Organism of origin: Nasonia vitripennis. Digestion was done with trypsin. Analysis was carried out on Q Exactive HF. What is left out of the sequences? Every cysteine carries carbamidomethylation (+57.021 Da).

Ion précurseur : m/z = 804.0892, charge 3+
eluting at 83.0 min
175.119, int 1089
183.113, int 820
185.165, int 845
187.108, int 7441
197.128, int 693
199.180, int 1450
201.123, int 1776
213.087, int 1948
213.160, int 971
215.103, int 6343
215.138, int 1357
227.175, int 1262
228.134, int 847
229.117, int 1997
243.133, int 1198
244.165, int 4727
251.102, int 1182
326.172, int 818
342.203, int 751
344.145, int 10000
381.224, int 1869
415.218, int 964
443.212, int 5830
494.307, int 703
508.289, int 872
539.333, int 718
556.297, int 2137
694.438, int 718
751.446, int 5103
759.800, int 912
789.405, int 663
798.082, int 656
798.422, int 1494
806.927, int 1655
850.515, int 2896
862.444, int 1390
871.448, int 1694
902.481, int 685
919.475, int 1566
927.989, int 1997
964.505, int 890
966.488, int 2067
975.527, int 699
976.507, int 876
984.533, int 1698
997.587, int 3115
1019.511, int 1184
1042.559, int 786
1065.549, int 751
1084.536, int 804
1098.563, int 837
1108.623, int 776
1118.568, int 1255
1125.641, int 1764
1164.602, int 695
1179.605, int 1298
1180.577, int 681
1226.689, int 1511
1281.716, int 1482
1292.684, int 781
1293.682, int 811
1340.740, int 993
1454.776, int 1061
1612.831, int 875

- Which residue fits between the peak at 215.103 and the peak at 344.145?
  The spacing comes out at 129.042. That corresponds to glutamate (E), residue mass 129.043.

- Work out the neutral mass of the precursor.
  That works out to 2409.246 Da: (m/z − 1.00728) × 3.

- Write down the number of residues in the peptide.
  Residues: 22.

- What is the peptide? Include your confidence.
  #1 DVEVILESANNTQFVGSILHPK (99%)

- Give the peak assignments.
  183.11 internal SI-H2O | 185.17 internal VI-CO | 187.11 a(2) | 199.18 internal IL-CO | 201.12 internal SI | 213.16 internal VI | 215.10 b(2) | 215.14 internal LE-CO | 227.18 internal IL | 229.12 internal VE | 243.13 internal LE | 244.17 y(2) | 342.20 internal EVI | 344.15 b(3) | 381.22 y(3) | 415.22 a(4) | 443.21 b(4) | 494.31 y(4) | 556.30 b(5) | 751.45 y(7) | 798.08 parent-H2O^3+ | 798.42 b(7) | 806.93 y(15)^2+ | 850.52 y(8) | 862.44 y(16)-H2O^2+ | 871.45 y(16)^2+ | 919.48 y(17)-NH3^2+ | 927.99 y(17)^2+ | 975.53 y(18)-H2O^2+ | 984.53 y(18)^2+ | 997.59 y(9) | 1108.62 y(10)-NH3 | 1125.64 y(10) | 1226.69 y(11) | 1340.74 y(12) | 1454.78 y(13) | 1612.83 y(15)

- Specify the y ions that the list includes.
  y2, y3, y4, y7, y8, y9, y10, y11, y12, y13, y15, y16, y17 and y18.

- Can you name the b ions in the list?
  b2, b3, b4, b5 and b7.